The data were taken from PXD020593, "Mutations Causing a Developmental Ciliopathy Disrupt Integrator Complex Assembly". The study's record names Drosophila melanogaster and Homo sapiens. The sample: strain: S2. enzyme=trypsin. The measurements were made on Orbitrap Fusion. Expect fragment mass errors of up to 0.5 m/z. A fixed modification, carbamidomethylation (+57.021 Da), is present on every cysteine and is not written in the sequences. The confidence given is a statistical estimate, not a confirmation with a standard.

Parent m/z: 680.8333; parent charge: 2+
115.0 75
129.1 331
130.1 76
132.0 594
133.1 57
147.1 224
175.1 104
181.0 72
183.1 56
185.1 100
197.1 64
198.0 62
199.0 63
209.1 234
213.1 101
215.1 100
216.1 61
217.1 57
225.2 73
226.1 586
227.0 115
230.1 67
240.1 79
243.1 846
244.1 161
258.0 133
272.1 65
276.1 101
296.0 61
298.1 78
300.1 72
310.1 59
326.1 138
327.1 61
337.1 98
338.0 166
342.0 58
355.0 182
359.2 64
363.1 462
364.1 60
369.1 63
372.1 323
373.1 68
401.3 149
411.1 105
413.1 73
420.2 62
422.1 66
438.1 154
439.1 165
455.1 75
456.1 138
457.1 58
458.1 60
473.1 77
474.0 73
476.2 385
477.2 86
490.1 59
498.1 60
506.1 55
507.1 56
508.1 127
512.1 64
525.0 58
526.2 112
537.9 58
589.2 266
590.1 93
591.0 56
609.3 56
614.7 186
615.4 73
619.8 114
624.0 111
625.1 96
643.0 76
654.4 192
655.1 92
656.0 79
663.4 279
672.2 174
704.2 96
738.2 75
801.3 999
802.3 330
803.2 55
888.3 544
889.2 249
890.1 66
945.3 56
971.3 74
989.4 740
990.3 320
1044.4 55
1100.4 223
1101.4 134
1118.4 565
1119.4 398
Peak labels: 147.1 y1, 276.1 y2, 363.1 y3, 476.2 y4, 589.2 y5, 704.2 y6, 801.3 y7, 401.3 y7++, 888.3 y8, 989.4 y9, 1118.4 y10, 624.0 y11++, 243.1 b2, 372.1 b3, 473.1 b4, 258.0 y2-H2O, 458.1 y4-H2O, 971.3 y9-H2O, 1100.4 y10-H2O, 614.7 y11-H2O++, 355.0 b3-NH3, 455.1 b4-H2O, 456.1 b4-NH3, 215.1 a2, 364.1 y3 isotope, 373.1 b3 isotope, 457.1 b4-NH3 isotope, 477.2 y4 isotope, 590.1 y5 isotope, 802.3 y7 isotope, 889.2 y8 isotope, 990.3 y9 isotope, 1101.4 y10-H2O isotope, 1119.4 y10 isotope
Leading candidate: NQETSPDILSEK
Probability correct: 0.99
Modifications: none
Error: +0.2 ppm
Bonds covered: 11 of 11
Source protein: Coilin (coil, A1Z7A8)
Neutral mass: 1359.652 Da
Residues the ladder does not order: none